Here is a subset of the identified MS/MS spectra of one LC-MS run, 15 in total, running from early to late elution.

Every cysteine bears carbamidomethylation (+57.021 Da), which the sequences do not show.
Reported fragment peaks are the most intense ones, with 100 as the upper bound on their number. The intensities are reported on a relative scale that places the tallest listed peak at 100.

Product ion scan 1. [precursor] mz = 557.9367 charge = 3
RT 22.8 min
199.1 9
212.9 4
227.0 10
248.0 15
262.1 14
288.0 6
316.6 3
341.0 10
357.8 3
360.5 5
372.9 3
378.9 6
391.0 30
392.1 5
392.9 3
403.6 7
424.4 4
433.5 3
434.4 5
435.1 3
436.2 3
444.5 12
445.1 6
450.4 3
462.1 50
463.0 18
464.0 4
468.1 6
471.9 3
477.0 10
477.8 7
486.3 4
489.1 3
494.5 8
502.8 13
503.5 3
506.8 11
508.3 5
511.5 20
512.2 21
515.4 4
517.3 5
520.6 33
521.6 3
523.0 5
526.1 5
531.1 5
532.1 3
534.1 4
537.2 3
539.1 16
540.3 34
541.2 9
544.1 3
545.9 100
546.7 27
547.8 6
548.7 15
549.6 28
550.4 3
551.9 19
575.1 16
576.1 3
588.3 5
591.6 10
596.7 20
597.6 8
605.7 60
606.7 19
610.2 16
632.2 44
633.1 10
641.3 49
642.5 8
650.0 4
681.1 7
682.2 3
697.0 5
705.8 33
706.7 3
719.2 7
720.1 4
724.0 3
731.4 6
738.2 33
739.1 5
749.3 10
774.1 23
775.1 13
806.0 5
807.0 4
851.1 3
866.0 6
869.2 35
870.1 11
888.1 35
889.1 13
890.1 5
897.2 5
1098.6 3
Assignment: IHQEAASESSGLAESR (prob. 99%)
Backbone bonds with an ion: 9 of 15
Neutral mass: 1670.788 Da
Assignments: 605.7 is b12++; 462.1 is y4; 641.3 is b13++; 632.2 is y6; 540.3 is b11-H2O++; 705.8 is b14++; 520.6 is b10++; 391.0 is y3; 549.6 is b11++; 511.5 is y10++ or b10-H2O++; 596.7 is b12-H2O++; 551.9 is prec-H2O+++; 463.0 is y4 isotope; 575.1 is y5; 262.1 is y2; 502.8 is y10-H2O++; 633.1 is y6 isotope; 749.3 is b15++; 477.0 is b9++; 403.6 is y8++; 378.9 is b3; 392.1 is y3 isotope; 576.1 is y5 isotope

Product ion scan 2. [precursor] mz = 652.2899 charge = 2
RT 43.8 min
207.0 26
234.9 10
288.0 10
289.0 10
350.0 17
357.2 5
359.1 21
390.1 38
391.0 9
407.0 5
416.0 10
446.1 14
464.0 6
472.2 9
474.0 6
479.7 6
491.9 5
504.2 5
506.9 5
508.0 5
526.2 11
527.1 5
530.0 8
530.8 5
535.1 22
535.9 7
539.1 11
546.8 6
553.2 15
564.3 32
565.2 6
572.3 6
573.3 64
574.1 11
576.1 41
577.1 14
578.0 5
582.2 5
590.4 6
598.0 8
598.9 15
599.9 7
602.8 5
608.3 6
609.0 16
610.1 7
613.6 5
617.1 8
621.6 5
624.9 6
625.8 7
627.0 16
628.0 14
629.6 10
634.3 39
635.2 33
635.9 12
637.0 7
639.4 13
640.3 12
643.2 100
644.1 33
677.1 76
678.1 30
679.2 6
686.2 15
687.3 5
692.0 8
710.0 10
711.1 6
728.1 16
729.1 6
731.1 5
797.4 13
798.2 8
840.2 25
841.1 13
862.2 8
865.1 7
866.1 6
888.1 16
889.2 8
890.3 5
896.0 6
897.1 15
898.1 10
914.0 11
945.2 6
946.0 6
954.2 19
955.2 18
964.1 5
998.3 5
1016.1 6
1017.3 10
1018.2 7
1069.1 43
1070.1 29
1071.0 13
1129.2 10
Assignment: SFDGGYTWTNR (prob. 99%)
Backbone bonds with an ion: 8 of 10
Neutral mass: 1302.565 Da
Assignments: 643.2 is prec-H2O++; 677.1 is y5; 1069.1 is y9; 576.1 is y4; 390.1 is y3; 678.1 is y5 isotope; 1070.1 is y9 isotope; 207.0 is a2; 840.2 is y6; 535.1 is y9++; 954.2 is y8; 350.0 is b3; 728.1 is b7; 627.0 is b6; 897.1 is y7; 446.1 is b5-H2O; 577.1 is y4 isotope; 841.1 is y6 isotope; 914.0 is b8; 710.0 is b7-H2O; 1129.2 is b10; 898.1 is y7 isotope; 234.9 is b2; 391.0 is y3 isotope; 464.0 is b5; 896.0 is b8-H2O; 729.1 is b7 isotope; 407.0 is b4

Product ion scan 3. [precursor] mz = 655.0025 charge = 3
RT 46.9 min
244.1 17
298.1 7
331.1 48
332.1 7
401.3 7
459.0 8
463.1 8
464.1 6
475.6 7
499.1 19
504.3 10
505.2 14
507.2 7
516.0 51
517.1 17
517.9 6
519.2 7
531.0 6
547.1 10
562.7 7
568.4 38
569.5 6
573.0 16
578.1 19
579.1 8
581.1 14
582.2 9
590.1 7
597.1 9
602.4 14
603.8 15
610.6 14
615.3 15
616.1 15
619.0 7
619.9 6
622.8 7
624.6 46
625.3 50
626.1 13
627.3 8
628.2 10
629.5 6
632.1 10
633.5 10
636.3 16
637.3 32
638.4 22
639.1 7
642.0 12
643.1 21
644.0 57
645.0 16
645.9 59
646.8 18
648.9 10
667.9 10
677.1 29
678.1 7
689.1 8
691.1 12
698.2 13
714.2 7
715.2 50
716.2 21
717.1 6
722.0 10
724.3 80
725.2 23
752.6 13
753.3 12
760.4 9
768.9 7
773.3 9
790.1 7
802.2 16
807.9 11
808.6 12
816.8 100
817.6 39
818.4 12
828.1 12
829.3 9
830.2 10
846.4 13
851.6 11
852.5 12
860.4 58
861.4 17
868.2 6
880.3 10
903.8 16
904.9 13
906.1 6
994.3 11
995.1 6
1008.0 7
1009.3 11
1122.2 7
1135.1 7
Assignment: YDKNPALFGELAQGQSPK (prob. 99%)
Backbone bonds with an ion: 10 of 17
Neutral mass: 1961.986 Da
Assignments: 816.8 is b15++; 724.3 is b13++; 860.4 is b16++; 644.0 is y6; 516.0 is y5; 715.2 is y7; 331.1 is y3; 624.6 is b11++; 568.4 is b10++; 716.2 is y7 isotope; 244.1 is y2; 517.1 is y5 isotope; 645.0 is y6 isotope; 581.1 is y11++; 753.3 is b14++; 807.9 is b15-H2O++; 722.0 is y14++; 648.9 is prec-H2O+++; 689.1 is b6; 459.0 is y4

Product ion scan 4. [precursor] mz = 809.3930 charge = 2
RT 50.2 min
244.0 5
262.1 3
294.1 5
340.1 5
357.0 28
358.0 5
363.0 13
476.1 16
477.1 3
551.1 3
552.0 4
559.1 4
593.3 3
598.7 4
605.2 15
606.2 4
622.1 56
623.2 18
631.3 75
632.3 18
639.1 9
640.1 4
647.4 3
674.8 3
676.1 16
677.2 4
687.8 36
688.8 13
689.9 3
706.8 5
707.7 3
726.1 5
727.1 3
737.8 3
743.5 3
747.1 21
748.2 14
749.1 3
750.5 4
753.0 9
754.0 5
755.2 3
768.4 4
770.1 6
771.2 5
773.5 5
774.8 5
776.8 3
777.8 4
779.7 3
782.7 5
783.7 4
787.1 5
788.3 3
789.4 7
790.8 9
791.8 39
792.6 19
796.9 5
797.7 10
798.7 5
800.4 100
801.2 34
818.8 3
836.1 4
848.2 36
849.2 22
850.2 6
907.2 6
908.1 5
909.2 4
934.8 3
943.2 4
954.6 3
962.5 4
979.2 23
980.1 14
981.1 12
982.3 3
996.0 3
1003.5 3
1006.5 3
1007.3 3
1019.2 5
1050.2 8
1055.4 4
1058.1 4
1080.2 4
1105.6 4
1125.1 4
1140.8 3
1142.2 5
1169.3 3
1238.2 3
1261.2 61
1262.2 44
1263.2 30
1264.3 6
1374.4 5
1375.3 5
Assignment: QDLPNAMTAAEITDK (prob. 99%)
Backbone bonds with an ion: 11 of 14
Neutral mass: 1616.771 Da
Assignments: 800.4 is prec-H2O++; 631.3 is y12++; 1261.2 is y12; 622.1 is b6-NH3 or y12-H2O++; 1262.2 is y12 isotope; 848.2 is y8; 687.8 is y13++; 357.0 is b3; 979.2 is y9; 849.2 is y8 isotope; 747.1 is y7; 476.1 is y4; 676.1 is y6; 605.2 is y5; 980.1 is y9 isotope; 363.0 is y3; 639.1 is b6; 753.0 is b7-NH3; 1050.2 is y10; 770.1 is b7; 754.0 is b7-NH3 isotope; 358.0 is b3 isotope; 340.1 is b3-NH3; 1142.2 is b11; 1375.3 is y13 isotope; 1374.4 is y13; 640.1 is b6 isotope; 677.2 is y6 isotope; 606.2 is y5 isotope; 262.1 is y2; 551.1 is b5-NH3; 477.1 is y4 isotope

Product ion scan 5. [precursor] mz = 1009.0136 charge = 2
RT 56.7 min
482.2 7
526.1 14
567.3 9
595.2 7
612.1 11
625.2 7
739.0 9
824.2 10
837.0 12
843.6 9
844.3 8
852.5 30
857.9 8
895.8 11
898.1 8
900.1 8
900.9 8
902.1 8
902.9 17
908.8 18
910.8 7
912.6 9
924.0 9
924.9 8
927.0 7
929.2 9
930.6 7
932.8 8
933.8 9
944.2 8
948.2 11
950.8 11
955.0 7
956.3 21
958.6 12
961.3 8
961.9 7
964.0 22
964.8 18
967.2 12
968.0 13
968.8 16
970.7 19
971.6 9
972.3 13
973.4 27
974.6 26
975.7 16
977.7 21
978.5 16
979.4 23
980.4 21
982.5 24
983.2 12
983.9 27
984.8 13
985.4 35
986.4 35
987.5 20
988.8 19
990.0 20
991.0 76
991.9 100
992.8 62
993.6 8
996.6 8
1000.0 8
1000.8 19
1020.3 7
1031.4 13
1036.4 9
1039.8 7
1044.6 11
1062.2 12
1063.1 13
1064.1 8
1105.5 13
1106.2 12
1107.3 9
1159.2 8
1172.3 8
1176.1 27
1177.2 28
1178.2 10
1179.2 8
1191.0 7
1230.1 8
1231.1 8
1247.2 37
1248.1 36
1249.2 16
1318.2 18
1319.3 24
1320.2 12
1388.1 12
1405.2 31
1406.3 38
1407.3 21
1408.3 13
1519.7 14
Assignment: SLIANLSAANCYNVEHLK (prob. 99%)
Backbone bonds with an ion: 11 of 17
Neutral mass: 2016.013 Da
Assignments: 1247.2 is y10; 1248.1 is y10 isotope; 1405.2 is y12; 852.5 is y15++; 1176.1 is y9; 908.8 is y16++; 1318.2 is y11; 526.1 is y4; 1062.2 is y8; 612.1 is b6; 824.2 is b9-NH3; 739.0 is y6; 902.1 is y7; 1159.2 is y9-NH3; 1230.1 is y10-NH3; 482.2 is b5-NH3; 625.2 is y5; 595.2 is b6-NH3

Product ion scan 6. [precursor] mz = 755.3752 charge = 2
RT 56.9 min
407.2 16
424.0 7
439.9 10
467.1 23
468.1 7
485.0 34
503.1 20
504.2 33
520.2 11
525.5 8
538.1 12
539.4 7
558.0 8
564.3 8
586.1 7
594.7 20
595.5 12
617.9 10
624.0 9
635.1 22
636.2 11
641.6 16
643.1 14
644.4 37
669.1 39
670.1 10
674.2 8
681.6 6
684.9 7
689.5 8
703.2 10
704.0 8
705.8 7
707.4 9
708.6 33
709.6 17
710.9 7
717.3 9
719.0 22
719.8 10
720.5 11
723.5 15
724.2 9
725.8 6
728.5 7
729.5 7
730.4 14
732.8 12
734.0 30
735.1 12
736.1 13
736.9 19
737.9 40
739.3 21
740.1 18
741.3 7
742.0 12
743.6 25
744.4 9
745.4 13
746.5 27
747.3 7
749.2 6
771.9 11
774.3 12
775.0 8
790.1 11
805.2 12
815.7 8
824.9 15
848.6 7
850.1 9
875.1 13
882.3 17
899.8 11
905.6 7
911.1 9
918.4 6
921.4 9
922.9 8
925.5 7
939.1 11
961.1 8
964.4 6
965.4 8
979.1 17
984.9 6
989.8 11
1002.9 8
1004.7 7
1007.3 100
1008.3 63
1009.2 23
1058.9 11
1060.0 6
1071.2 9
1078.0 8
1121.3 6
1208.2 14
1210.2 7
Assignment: TAESSDNAVDLFIK (prob. 90%)
Backbone bonds with an ion: 6 of 13
Neutral mass: 1508.736 Da
Assignments: 669.1 is y12++; 746.5 is prec-H2O++; 635.1 is y5; 407.2 is y3; 875.1 is b9; 805.2 is y7; 636.2 is y5 isotope; 520.2 is y4; 1121.3 is y10

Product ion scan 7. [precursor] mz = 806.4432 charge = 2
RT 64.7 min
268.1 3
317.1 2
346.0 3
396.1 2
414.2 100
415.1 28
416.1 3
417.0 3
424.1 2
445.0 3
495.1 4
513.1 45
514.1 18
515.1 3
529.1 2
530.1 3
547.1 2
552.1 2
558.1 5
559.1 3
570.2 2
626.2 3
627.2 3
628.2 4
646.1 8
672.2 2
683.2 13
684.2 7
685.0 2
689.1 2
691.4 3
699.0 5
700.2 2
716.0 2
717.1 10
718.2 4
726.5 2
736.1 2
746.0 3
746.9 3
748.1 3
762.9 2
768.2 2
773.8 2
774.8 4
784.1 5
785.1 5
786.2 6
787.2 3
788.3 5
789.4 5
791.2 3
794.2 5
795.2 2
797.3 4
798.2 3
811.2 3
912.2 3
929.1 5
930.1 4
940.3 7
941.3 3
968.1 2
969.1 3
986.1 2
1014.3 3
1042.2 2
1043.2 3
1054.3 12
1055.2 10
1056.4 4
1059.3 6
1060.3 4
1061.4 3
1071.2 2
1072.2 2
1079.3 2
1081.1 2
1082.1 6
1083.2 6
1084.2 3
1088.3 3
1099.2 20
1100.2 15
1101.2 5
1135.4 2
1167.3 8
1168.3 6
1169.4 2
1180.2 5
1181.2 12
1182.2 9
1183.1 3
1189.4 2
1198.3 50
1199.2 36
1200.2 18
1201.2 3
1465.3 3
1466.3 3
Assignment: MVDVLNEQGIVPGIK (prob. 99%)
Backbone bonds with an ion: 10 of 14
Neutral mass: 1610.872 Da
Assignments: 414.2 is y4; 1198.3 is b11; 513.1 is y5; 1199.2 is b11 isotope; 415.1 is y4 isotope; 1099.2 is b10; 514.1 is y5 isotope; 1100.2 is b10 isotope; 683.2 is y7; 1181.2 is b11-NH3; 1054.3 is y10; 1182.2 is b11-NH3 isotope; 1167.3 is y11; 940.3 is y9; 684.2 is y7 isotope; 1168.3 is y11 isotope; 784.1 is b7-NH3; 794.2 is y8-NH3; 558.1 is b5; 929.1 is b8; 495.1 is y5-H2O; 346.0 is b3; 941.3 is y9 isotope; 969.1 is b9-NH3; 811.2 is y8; 530.1 is a5; 445.0 is b4; 626.2 is y6; 912.2 is b8-NH3; 986.1 is b9; 795.2 is y8-NH3 isotope; 968.1 is b9-H2O; 672.2 is b6; 317.1 is y3

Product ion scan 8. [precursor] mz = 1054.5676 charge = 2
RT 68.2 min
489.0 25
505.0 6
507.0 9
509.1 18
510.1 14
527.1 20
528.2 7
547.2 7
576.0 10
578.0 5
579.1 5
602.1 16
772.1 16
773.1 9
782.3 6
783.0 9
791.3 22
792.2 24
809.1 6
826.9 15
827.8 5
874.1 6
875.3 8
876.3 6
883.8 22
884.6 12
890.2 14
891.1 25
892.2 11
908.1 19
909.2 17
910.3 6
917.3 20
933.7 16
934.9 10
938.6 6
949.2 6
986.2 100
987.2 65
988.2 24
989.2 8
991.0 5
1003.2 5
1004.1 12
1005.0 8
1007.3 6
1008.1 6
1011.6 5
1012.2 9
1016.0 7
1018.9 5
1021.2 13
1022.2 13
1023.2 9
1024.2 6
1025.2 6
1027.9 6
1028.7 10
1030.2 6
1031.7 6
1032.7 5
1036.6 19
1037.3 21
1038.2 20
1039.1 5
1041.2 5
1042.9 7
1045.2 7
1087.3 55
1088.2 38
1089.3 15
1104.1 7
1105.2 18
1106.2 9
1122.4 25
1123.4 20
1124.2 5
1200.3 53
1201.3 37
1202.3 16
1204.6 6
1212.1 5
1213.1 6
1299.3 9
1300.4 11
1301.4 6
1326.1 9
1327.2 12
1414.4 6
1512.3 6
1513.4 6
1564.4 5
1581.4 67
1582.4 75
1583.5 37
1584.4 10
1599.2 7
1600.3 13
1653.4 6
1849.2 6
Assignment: ELVNAPANVLTPEALAAEASK (prob. 99%)
Backbone bonds with an ion: 10 of 20
Neutral mass: 2107.121 Da
Assignments: 986.2 is y10; 987.2 is y10 isotope; 1087.3 is y11; 1200.3 is y12; 1088.2 is y11 isotope; 1201.3 is y12 isotope; 891.1 is b9-NH3; 1122.4 is b11; 792.2 is b8-NH3; 883.8 is y18++; 791.3 is y16++ or b8-H2O; 1123.4 is b11 isotope; 527.1 is b5; 908.1 is b9; 509.1 is b5-H2O; 933.7 is y19++; 826.9 is y17++; 890.2 is b9-H2O; 1021.2 is b10; 892.2 is b9-NH3 isotope; 576.0 is y6; 1299.3 is y13; 528.2 is b5 isotope; 505.0 is y5; 809.1 is b8; 1003.2 is b10-H2O

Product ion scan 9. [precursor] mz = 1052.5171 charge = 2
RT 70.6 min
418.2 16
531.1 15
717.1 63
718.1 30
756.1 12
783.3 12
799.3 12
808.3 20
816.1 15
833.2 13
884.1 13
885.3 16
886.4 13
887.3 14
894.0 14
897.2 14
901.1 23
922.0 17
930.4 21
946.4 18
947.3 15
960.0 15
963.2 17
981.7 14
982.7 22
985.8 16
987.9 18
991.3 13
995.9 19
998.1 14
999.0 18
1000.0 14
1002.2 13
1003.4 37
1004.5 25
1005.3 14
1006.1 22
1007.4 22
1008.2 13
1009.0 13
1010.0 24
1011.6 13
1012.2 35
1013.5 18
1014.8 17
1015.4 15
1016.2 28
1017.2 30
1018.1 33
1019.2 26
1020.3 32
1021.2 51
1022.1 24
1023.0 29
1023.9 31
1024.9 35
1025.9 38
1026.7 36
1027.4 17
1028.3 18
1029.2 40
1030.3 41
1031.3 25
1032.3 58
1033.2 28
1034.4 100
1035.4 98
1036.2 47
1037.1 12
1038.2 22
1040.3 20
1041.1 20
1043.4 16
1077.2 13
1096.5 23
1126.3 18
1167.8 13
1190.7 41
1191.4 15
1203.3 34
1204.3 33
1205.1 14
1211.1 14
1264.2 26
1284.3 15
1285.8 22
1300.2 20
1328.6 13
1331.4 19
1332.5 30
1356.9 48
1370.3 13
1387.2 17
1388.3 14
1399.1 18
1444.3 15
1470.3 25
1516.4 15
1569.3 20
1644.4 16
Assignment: M[Oxidation]NAQGAALQGSGWVWLGVDK (prob. 90%)
Backbone bonds with an ion: 4 of 19
Neutral mass: 2103.020 Da
Assignments: 717.1 is y6; 718.1 is y6 isotope; 922.0 is y18++; 1027.4 is b11-H2O; 1043.4 is prec-H2O++; 418.2 is y4; 531.1 is y5

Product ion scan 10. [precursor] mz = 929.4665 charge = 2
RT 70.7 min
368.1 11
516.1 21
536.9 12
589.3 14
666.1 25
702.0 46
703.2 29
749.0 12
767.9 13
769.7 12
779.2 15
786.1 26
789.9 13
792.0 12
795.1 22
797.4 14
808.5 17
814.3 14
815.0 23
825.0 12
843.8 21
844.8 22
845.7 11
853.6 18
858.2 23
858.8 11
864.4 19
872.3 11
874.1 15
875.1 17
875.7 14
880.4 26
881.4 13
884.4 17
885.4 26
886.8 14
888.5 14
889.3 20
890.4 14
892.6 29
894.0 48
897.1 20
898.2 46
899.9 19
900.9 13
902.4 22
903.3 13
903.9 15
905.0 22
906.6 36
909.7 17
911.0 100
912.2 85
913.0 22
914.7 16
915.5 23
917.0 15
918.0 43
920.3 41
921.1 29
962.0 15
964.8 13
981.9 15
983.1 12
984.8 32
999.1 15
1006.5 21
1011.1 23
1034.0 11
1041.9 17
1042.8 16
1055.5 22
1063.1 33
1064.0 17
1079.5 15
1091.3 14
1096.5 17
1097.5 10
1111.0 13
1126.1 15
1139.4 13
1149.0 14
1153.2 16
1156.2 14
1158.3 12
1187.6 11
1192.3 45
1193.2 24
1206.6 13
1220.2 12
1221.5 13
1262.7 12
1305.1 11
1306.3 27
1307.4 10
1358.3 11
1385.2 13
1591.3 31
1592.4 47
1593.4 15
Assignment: HETANIETFLWGVANR (prob. 90%)
Backbone bonds with an ion: 5 of 15
Neutral mass: 1856.918 Da
Assignments: 702.0 is y6; 1192.3 is y10; 920.3 is prec-H2O++; 1063.1 is y9; 666.1 is b6; 1193.2 is y10 isotope; 815.0 is y7; 795.1 is b7; 516.1 is y5; 1064.0 is y9 isotope; 1156.2 is b10

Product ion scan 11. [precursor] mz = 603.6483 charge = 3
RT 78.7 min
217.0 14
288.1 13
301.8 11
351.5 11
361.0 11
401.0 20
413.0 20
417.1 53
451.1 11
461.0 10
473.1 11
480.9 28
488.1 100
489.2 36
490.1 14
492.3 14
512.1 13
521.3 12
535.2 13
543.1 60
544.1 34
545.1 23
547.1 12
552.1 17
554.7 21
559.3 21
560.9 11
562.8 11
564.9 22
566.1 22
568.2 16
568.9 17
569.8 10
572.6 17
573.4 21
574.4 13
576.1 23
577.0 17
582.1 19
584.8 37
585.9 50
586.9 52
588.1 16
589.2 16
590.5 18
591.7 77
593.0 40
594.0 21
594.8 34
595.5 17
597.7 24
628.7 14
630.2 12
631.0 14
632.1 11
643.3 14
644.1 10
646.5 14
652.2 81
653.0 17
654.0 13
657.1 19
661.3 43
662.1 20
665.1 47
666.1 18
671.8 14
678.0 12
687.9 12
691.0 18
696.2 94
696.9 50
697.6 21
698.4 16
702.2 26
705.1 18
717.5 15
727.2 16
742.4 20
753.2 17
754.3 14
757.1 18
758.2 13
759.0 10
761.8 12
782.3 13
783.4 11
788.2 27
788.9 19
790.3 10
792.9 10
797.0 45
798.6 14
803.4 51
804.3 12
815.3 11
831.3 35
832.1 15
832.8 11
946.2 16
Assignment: TDAIYEATLETIANVGK (prob. 99%)
Backbone bonds with an ion: 8 of 16
Neutral mass: 1807.923 Da
Assignments: 488.1 is y5; 652.2 is b12-H2O++; 417.1 is y4; 803.4 is b15++; 797.0 is y15++; 661.3 is b12++; 489.2 is y5 isotope; 831.3 is y8; 702.2 is y7; 401.0 is b4; 217.0 is b2; 288.1 is b3

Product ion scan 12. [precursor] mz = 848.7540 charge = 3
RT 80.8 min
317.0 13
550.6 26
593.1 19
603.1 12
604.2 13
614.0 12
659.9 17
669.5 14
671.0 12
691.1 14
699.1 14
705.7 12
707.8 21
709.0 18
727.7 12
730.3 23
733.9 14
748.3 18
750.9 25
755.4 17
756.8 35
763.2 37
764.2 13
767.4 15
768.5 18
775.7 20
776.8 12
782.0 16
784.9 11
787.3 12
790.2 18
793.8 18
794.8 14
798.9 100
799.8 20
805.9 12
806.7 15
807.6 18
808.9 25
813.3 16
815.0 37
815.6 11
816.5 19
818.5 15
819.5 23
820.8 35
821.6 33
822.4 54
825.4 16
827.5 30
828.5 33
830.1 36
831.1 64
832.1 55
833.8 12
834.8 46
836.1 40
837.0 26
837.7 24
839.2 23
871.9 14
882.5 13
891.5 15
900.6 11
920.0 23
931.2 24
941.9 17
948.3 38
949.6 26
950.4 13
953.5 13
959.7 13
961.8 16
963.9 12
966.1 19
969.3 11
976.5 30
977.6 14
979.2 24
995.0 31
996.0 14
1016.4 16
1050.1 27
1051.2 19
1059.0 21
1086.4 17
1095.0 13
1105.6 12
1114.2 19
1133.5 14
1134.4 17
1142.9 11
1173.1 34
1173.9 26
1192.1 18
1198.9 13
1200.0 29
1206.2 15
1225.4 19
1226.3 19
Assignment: FGNIEM[Oxidation]SPSAGVLNYGQGLFEGLK (prob. 90%)
Backbone bonds with an ion: 11 of 23
Neutral mass: 2543.240 Da
Assignments: 798.9 is b15++; 948.3 is y9; 763.2 is y7; 827.5 is b16++; 976.5 is b19++; 979.2 is b9; 920.0 is b18++; 1225.4 is y11; 593.1 is y5; 1206.2 is b12; 891.5 is b17++ or y8; 1198.9 is y23++; 317.0 is y3; 764.2 is y7 isotope; 1142.9 is b22++

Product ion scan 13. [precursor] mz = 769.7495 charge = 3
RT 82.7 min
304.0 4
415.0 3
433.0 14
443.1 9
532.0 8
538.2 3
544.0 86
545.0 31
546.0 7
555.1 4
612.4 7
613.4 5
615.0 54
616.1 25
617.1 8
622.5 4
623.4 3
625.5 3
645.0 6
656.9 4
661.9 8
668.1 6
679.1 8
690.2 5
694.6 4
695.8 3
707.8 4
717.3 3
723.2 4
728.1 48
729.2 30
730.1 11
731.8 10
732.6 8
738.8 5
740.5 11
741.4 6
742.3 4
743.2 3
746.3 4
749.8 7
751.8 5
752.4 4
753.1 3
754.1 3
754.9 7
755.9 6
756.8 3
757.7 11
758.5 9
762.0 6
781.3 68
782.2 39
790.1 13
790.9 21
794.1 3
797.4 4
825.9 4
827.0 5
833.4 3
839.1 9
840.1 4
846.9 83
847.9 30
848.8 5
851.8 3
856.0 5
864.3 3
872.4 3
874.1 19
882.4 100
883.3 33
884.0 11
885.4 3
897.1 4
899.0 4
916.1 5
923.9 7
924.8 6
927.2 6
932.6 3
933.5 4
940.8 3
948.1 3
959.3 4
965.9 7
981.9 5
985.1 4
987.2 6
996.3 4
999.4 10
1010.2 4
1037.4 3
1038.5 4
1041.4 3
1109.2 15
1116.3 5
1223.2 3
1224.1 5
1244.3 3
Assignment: TNLNPAEVGDIVVGTVLAPGSQR (prob. 99%)
Backbone bonds with an ion: 6 of 22
Neutral mass: 2306.227 Da
Assignments: 882.4 is b18++; 544.0 is y5; 846.9 is b17++; 781.3 is b16-H2O++; 615.0 is y6; 728.1 is y7; 545.0 is y5 isotope; 616.1 is y6 isotope; 790.9 is b16++; 740.5 is b15++; 731.8 is b15-H2O++; 443.1 is b4; 839.1 is b8; 840.1 is b8 isotope

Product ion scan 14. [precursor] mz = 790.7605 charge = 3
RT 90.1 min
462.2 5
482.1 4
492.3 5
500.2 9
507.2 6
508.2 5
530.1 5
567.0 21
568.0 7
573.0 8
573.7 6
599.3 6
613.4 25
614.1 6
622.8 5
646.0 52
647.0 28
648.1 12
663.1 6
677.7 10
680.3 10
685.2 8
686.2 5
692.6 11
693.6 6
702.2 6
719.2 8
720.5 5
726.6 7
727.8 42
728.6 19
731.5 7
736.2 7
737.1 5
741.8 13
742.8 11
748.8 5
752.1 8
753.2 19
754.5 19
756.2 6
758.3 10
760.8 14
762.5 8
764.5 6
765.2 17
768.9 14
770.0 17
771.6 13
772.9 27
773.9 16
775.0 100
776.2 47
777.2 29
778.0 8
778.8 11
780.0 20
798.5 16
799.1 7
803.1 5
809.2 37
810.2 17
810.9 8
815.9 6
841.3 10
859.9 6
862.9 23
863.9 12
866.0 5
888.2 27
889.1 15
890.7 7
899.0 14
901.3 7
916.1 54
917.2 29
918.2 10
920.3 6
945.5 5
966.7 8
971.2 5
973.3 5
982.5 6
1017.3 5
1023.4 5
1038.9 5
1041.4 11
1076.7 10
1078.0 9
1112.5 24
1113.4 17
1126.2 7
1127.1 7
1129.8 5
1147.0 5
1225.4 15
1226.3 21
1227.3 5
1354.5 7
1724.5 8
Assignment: LLLGENLYPLVEQLEPEMAAK (prob. 90%)
Backbone bonds with an ion: 11 of 20
Neutral mass: 2369.260 Da
Assignments: 775.0 is y7; 916.1 is b8; 646.0 is y6; 776.2 is y7 isotope; 727.8 is y13++; 809.2 is y14++; 917.2 is b8 isotope; 647.0 is y6 isotope; 888.2 is y8; 613.4 is b11++; 1112.5 is b20++; 862.9 is b15++; 753.2 is b7; 798.5 is b14++; 889.1 is y8 isotope; 1225.4 is b11; 741.8 is b13++; 1041.4 is b18++; 677.7 is b12++; 1076.7 is b19++; 573.0 is y10++; 736.2 is b7-NH3; 1354.5 is b12; 622.8 is y11++

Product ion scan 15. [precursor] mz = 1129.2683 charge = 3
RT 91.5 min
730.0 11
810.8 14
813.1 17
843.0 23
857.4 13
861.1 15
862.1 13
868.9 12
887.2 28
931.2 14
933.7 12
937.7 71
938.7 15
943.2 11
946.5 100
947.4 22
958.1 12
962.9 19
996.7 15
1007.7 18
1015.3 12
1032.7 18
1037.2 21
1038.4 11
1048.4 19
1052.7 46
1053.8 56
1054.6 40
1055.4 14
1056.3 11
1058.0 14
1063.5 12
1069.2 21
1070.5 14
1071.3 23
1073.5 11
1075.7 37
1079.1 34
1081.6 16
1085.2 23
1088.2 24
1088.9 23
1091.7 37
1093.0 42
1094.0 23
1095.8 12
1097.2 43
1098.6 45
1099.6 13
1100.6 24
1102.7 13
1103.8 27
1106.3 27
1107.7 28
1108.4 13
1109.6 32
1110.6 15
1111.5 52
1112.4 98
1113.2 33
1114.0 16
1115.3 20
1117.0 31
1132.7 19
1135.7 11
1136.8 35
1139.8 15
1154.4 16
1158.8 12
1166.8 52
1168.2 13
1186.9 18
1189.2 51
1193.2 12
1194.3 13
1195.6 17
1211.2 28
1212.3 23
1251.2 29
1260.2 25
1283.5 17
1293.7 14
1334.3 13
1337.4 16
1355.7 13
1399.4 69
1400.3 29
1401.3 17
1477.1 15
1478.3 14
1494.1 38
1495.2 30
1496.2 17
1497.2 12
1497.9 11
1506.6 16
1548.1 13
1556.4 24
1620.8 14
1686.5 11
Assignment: DGLGGLELLQTGPDGAPPATTAAAGTPLENLLVQK (prob. 90%)
Backbone bonds with an ion: 8 of 34
Neutral mass: 3384.783 Da
Assignments: 946.5 is y19++; 1053.8 is y9; 1166.8 is b26++; 1052.7 is b23++; 1494.1 is y30++; 1079.1 is b24-H2O++; 1117.0 is y23++ or b25++; 1088.2 is b24++; 1556.4 is b33++; 1195.6 is y25++; 931.2 is b20++

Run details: Cleaved with trypsin. Fragmentation used: CID. Fragment masses are of low resolution, good to about 0.5 m/z.